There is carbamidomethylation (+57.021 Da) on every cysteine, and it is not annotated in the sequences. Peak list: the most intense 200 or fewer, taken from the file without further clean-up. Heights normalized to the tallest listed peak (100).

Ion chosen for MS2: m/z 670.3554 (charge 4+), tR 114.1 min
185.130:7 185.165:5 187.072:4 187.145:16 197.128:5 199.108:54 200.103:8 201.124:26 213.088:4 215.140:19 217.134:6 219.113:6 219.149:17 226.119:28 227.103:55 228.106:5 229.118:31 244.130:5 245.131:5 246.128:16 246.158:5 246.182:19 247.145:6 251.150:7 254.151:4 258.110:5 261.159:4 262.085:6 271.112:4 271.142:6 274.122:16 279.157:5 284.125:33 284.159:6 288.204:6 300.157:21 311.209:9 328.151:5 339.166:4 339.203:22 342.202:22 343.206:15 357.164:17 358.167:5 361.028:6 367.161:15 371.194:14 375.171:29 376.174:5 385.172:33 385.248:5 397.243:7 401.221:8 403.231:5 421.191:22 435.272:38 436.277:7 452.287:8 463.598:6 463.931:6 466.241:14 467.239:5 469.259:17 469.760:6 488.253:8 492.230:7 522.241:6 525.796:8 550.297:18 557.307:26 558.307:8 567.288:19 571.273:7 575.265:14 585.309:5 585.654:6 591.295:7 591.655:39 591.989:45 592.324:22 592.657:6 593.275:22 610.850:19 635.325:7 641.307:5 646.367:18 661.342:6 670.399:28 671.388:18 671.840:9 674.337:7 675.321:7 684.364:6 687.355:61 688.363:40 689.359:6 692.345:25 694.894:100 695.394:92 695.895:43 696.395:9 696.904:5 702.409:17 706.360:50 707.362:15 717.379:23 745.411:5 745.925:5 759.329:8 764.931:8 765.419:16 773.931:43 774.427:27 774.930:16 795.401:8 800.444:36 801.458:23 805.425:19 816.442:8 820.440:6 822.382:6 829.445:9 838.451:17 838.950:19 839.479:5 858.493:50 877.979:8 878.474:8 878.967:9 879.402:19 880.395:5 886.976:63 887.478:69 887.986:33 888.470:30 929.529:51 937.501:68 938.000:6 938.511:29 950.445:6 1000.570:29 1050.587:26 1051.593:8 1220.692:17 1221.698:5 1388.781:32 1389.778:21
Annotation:
| m/z | ion |
|---|---|
| 288.204 | y2 +LR |
| 435.272 | y3 +F |
| 550.297 | y4 +D |
| 687.355 | y5 +H |
| 800.444 | y6 +I |
| 937.501 | y7 +H |
| 469.259 | y7++ |
| 1050.587 | y8 +I |
| 525.796 | y8++ |
| 1220.692 | y10 +GL |
| 610.850 | y10++ |
| 646.367 | y11++ +A |
| 1388.781 | y12 +P |
| 694.894 | y12++ |
| 463.598 | y12+++ |
| 745.411 | y13++ +T |
| 773.931 | y14++ +G |
| 838.451 | y15++ +E |
| 886.976 | y16++ +P |
| 591.655 | y16+++ |
| 215.140 | b2 +IT |
| 375.171 | b3 +C |
| 488.253 | b4 +L |
| 635.325 | b5 +F |
| 706.360 | b6 +A |
| 805.425 | b7 +V |
| 764.931 | y14-H2O++ |
| 765.419 | y14-NH3++ |
| 829.445 | y15-H2O++ |
| 877.979 | y16-H2O++ |
| 197.128 | b2-H2O |
| 357.164 | b3-H2O |
| 888.470 | b8-H2O |
| 187.145 | a2 |
| 187.072 | internal EG |
| 199.108 | internal TP |
| 201.124 | internal VT |
| 219.113 | internal FA |
| 226.119 | internal PAG |
| 227.103 | internal PE |
| 246.128 | internal CL-CO |
| 251.150 | internal IH |
| 261.159 | internal LF |
| 262.085 | internal TC |
| 274.122 | internal CL |
| 284.125 | internal PEG |
| 328.151 | internal TPE |
| 339.203 | internal PAGL |
| 385.172 | internal TPEG |
| 421.191 | internal CLF |
| 452.287 | internal PAGLI |
| 492.230 | internal CLFA |
| 522.241 | internal TCLF |
| 228.106 | internal PE M+1 |
| 358.167 | b3-H2O M+1 |
| 376.174 | b3 M+1 |
| 436.277 | y3 M+1 |
| 463.931 | y12+++ M+1 |
| 469.760 | y7++ M+1 |
| 591.989 | y16+++ M+1 |
| 592.324 | y16+++ M+2 |
| 592.657 | y16+++ M+3 |
| 688.363 | y5 M+1 |
| 695.394 | y12++ M+1 |
| 695.895 | y12++ M+2 |
| 696.395 | y12++ M+3 |
| 707.362 | b6 M+1 |
| 774.427 | y14++ M+1 |
| 774.930 | y14++ M+2 |
| 838.950 | y15++ M+1 |
| 878.474 | y16-H2O++ M+1 |
| 887.478 | y16++ M+1 |
| 887.986 | y16++ M+2 |
| 938.511 | y7 M+1 |
| 1051.593 | y8 M+1 |
| 1221.698 | y10 M+1 |
| 1389.778 | y12 M+1 |
Possible peptides:
1. ITCLFAVTPEGTPAGLIHIHDFLR: high
Modifications: only the fixed ones | Theoretical neutral mass: 2677.4050 Da | Precursor mass error: -4.7 ppm | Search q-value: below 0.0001 | Protein: KpsF/GutQ family protein (Pden_2608, A1B5A1) | Species: Paracoccus denitrificans | Precursor neutral mass: 2677.392 Da | Order not shown by the fragments: I1-T2, G15-L16, L23-R24

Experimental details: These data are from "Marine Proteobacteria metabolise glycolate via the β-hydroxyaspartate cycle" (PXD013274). Organism(s): Paracoccus denitrificans PD1222. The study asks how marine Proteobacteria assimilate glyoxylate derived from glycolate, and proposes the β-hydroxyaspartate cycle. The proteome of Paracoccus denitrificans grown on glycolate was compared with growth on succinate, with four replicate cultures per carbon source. Recorded for this sample: strain: PD1222; material: cells; time: mid-exponential phase; extract: SDS lysate, tryptic peptides (SP3). Digestion: trypsin. Note that the instrument was Q Exactive.